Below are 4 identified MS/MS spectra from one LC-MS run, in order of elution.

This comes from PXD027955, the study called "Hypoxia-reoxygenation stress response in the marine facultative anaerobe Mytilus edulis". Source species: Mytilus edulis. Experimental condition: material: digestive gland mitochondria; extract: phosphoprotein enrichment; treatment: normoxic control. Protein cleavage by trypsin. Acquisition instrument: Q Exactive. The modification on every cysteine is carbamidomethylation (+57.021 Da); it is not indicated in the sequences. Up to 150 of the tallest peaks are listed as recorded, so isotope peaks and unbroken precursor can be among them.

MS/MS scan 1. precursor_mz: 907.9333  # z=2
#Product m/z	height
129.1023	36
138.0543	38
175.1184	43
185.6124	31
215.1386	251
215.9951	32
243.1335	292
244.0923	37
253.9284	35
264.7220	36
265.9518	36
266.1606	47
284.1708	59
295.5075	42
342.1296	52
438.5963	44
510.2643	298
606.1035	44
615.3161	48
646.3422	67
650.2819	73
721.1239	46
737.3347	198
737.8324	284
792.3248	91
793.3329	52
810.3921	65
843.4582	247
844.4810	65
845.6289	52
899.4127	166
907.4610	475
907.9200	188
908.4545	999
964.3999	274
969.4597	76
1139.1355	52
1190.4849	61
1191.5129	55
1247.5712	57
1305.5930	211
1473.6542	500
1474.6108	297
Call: ELVPEDYSTRDPEHK, probability 90%
PTMs: none
Elemental formula: C78H119N21O29
Error: +2.1 ppm
Peak assignments: 129.1023 [y_1-H2O], 215.1386 [a_2], 243.1335 [b_2], 266.1606 [y_2-H2O], 284.1708 [y_2], 342.1296 [int PED], 510.2643 [y_4], 737.3347 [y_12 2+], 737.8324 [y_12 2+ isotope], 899.4127 [precursor-NH3 2+], 969.4597 [y_8], 1247.5712 [y_10], 1305.5930 [b_11], 1473.6542 [y_12]

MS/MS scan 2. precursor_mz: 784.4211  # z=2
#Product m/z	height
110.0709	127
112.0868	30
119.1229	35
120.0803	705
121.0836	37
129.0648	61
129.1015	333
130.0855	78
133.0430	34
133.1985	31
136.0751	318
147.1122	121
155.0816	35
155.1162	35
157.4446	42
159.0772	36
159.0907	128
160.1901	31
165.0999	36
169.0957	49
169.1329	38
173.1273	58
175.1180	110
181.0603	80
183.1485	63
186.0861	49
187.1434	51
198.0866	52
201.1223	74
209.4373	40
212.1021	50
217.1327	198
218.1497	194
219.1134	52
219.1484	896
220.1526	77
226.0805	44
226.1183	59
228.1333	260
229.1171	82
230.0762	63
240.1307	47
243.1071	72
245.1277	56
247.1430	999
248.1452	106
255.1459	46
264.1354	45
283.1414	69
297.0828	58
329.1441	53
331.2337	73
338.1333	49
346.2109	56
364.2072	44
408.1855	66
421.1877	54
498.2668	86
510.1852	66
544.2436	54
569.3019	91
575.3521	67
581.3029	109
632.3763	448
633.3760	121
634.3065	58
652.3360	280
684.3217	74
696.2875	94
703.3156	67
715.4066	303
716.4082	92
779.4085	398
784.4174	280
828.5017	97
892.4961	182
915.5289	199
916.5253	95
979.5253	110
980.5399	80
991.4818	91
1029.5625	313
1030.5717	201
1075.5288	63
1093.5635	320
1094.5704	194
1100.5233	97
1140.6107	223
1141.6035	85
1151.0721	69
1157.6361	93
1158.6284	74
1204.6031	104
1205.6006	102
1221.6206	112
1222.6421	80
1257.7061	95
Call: KAYLVGM[Oxidation]LESEALK, probability 85% / another sequence or form, probability 15%
PTMs: oxidation on M7
Elemental formula: C70H118N16O22S
Error: -3.2 ppm
Species: Mytilus edulis
Peak assignments: 129.1015 [y_1-H2O], 130.0855 [y_1-NH3], 136.0751 [imm Y], 147.1122 [y_1], 331.2337 [y_3], 575.3521 [b_5], 632.3763 [b_6], 633.3760 [b_6 isotope], 779.4085 [b_7], 784.4174 [precursor 2+], 828.5017 [b_8-CH4SO], 892.4961 [b_8], 1075.5288 [y_10-NH3]

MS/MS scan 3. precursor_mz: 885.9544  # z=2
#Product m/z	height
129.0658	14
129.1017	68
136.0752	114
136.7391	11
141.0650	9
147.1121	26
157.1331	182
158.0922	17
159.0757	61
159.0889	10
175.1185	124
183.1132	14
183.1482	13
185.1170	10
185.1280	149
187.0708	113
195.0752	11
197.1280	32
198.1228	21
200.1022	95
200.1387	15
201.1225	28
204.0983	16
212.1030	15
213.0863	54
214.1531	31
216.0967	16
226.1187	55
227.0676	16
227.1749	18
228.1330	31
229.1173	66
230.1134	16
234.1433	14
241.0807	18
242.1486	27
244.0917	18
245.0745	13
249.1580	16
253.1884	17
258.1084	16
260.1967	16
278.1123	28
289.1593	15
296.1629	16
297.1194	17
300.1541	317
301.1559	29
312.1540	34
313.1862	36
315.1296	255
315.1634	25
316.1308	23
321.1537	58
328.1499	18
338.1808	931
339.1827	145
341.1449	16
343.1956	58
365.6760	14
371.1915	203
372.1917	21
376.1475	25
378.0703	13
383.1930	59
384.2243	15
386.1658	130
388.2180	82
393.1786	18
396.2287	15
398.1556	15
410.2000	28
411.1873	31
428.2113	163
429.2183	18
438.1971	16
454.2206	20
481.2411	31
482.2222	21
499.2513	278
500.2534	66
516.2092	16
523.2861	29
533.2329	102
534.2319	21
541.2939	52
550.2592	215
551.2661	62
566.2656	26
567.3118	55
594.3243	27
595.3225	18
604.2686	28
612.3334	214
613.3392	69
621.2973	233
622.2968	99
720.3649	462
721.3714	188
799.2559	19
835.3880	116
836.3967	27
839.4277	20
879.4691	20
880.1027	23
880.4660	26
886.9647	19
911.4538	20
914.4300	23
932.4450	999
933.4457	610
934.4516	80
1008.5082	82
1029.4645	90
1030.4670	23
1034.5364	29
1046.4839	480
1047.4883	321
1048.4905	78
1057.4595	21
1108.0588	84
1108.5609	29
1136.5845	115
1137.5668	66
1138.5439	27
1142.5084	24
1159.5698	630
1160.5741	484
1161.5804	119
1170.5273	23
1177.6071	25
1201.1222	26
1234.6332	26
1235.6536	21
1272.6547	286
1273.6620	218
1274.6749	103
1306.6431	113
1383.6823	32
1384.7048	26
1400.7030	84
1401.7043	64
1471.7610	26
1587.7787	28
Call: AIDAQILNPDVAPDYR, probability 99%
PTMs: none
Elemental formula: C78H123N21O26
Error: -0.3 ppm
Peak assignments: 136.0752 [imm Y], 157.1331 [a_2], 158.0922 [y_1-NH3], 159.0757 [int DA-CO], 175.1185 [y_1], 185.1280 [b_2], 187.0708 [int DA], 200.1022 [int AQ], 200.1387 [int LN-CO], 201.1225 [int ID-CO], 212.1030 [int NP], 213.0863 [int PD], 214.1531 [int QI-CO], 227.1749 [int IL], 228.1330 [int LN], 229.1173 [int ID], 242.1486 [int QI], 300.1541 [b_3], 301.1559 [b_3 isotope], 312.1540 [int PDV], 313.1862 [int AQI], 315.1296 [int DAQ], 316.1308 [int DAQ isotope], 321.1537 [y_2-NH3], 338.1808 [y_2], 339.1827 [y_2 isotope], 343.1956 [a_4], 371.1915 [b_4], 372.1917 [b_4 isotope], 376.1475 [int PDY], 383.1930 [int PDVA], 428.2113 [int IDAQ], 429.2183 [int IDAQ isotope], 481.2411 [b_5-H2O], 482.2222 [b_5-NH3], 499.2513 [b_5], 500.2534 [b_5 isotope], 533.2329 [y_4-NH3], 534.2319 [y_4-NH3 isotope], 550.2592 [y_4], 551.2661 [y_4 isotope], 594.3243 [b_6-H2O], 595.3225 [b_6-H2O isotope], 604.2686 [y_5-NH3], 612.3334 [b_6], 613.3392 [b_6 isotope], 621.2973 [y_5], 622.2968 [y_5 isotope], 720.3649 [y_6], 721.3714 [y_6 isotope], 835.3880 [y_7], 836.3967 [y_7 isotope], 914.4300 [y_8-H2O], 932.4450 [y_8], 933.4457 [y_8 isotope], 934.4516 [y_8 2nd isotope], 1029.4645 [y_9-NH3], 1030.4670 [y_9-NH3 isotope], 1046.4839 [y_9], 1047.4883 [y_9 isotope], 1048.4905 [y_9 2nd isotope], 1159.5698 [y_10], 1160.5741 [y_10 isotope], 1161.5804 [y_10 2nd isotope], 1272.6547 [y_11], 1273.6620 [y_11 isotope], 1274.6749 [y_11 2nd isotope], 1383.6823 [y_12-NH3], 1400.7030 [y_12], 1401.7043 [y_12 isotope], 1471.7610 [y_13]

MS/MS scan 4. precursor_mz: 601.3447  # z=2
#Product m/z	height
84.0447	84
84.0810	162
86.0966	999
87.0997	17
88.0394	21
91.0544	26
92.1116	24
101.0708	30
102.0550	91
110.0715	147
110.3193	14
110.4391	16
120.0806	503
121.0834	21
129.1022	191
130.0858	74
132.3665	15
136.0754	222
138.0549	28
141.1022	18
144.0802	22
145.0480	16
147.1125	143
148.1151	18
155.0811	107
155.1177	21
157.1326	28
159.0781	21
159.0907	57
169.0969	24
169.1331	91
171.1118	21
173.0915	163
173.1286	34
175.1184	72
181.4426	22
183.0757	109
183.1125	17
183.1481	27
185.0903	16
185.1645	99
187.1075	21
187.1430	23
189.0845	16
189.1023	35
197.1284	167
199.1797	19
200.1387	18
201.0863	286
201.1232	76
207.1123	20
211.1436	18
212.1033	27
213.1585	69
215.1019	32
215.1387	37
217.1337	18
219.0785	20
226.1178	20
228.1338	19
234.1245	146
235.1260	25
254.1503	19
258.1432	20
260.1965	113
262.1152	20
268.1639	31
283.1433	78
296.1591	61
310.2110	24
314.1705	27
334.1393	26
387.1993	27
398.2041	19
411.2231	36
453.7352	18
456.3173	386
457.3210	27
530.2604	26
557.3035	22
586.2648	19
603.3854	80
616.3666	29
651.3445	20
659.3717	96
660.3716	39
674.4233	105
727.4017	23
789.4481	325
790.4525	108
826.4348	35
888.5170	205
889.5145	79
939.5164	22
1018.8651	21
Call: EAIVDAFPVIK, probability 99%
PTMs: none
Elemental formula: C57H92N12O16
Error: -0.5 ppm
Peak assignments: 84.0447 [imm E-H2O], 84.0810 [imm K-NH3], 86.0966 [imm L/I], 87.0997 [imm L/I isotope], 88.0394 [imm D], 102.0550 [a_1], 120.0806 [imm F], 121.0834 [imm F isotope], 129.1022 [y_1-H2O], 130.0858 [y_1-NH3], 147.1125 [y_1], 148.1151 [y_1 isotope], 169.1331 [int PV-CO], 173.0915 [a_2], 183.0757 [b_2-H2O], 185.1645 [int IV-CO], 187.1075 [int VD-CO], 197.1284 [int PV], 201.0863 [b_2], 213.1585 [int IV], 215.1019 [int VD], 260.1965 [y_2], 296.1591 [b_3-H2O], 310.2110 [int PVI], 314.1705 [b_3], 334.1393 [int DAF], 456.3173 [y_4], 457.3210 [y_4 isotope], 603.3854 [y_5], 674.4233 [y_6], 789.4481 [y_7], 790.4525 [y_7 isotope], 888.5170 [y_8], 889.5145 [y_8 isotope]